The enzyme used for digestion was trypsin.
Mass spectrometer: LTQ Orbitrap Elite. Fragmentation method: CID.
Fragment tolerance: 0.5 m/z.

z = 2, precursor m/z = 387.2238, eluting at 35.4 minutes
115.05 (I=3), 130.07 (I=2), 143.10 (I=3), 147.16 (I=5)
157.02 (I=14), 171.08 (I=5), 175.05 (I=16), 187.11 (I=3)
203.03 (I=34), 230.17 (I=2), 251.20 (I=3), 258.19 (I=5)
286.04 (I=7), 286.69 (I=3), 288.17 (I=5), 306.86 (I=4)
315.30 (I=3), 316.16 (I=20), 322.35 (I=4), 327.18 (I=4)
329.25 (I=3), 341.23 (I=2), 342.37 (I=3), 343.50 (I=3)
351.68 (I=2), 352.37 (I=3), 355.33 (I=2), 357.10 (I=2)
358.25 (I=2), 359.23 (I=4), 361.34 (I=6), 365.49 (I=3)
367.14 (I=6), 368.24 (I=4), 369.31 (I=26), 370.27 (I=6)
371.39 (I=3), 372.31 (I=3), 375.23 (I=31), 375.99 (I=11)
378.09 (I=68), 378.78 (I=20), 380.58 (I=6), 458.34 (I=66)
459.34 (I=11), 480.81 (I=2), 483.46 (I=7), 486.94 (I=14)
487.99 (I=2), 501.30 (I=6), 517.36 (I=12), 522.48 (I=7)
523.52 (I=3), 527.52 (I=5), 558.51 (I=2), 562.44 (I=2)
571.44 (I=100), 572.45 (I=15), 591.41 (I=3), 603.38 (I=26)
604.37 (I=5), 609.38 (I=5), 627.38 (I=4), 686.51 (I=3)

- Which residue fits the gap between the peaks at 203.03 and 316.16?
  The two peaks differ by 113.13; this matches leucine or isoleucine (L/I), residue mass 113.08.

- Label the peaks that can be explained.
  y1 +K 147.16; y3 +TI 361.34; y4 +P 458.34; y5 +L 571.44; y6 +D 686.51; b2 +SD 203.03; b3 +L 316.16; b6 +PTI 627.38; b6-H2O 609.38; a2 175.05; a3 288.17; precursor-H2O(2+) 378.09; y4 M+1 459.34; y5 M+1 572.45

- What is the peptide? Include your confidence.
  SDLPTIK
Match confidence: 95%
Lower-ranked matches: nothing close

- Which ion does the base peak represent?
  What appears at m/z 571.44 is y5, namely the last 5 residues (LPTIK), charge 1+.

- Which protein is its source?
  YhgE/Pip domain-containing protein (KRQ00_002799, A0A9P3YSC2), residues 257 to 263; the same sequence is also encoded elsewhere (other genes: 4).

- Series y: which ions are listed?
  y1, y3, y4, y5 and y6.